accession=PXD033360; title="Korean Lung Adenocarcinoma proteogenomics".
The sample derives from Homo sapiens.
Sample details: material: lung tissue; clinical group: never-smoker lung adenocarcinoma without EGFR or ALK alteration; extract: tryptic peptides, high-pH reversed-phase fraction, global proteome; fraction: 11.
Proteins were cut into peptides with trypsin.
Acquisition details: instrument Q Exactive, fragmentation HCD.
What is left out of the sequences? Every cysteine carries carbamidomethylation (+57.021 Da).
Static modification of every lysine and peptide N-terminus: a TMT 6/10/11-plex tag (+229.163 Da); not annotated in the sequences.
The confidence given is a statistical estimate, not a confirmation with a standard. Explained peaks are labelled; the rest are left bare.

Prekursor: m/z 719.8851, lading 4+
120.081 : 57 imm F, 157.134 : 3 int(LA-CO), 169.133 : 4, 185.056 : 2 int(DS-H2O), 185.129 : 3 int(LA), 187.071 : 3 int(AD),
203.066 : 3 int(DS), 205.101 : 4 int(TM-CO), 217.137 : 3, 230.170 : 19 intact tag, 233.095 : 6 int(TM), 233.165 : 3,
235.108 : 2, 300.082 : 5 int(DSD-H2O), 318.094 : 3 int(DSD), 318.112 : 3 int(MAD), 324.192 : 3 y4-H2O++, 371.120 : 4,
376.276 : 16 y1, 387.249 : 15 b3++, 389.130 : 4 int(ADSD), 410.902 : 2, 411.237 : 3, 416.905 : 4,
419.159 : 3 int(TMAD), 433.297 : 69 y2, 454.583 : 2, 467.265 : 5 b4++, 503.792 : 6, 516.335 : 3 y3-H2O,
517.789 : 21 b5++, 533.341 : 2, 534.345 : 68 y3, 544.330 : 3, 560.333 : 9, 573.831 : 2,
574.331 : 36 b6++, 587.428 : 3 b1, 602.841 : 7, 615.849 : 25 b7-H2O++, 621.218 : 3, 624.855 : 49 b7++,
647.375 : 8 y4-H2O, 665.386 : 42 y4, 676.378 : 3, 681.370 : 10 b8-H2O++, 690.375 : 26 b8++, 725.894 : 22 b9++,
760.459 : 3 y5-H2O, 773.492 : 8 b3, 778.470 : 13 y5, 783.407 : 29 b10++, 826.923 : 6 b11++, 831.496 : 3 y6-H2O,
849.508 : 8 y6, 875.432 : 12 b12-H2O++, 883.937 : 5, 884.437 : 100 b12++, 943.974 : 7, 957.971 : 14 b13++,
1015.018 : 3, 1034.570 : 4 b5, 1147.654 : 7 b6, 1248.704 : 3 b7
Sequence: KADCTITMADSDFLALMTGK
ID confidence: 99%
Modified residues: only the fixed ones
Chemical formula: C116[13C]12H213N26[15N]3O38S3
Calculated mass: 2875.5102 Da
Precursor error: +0.4 ppm
Matched intensity: 91%
Cleavages seen: 18 of 19
Species: Homo sapiens
Observed mass: 2875.511 Da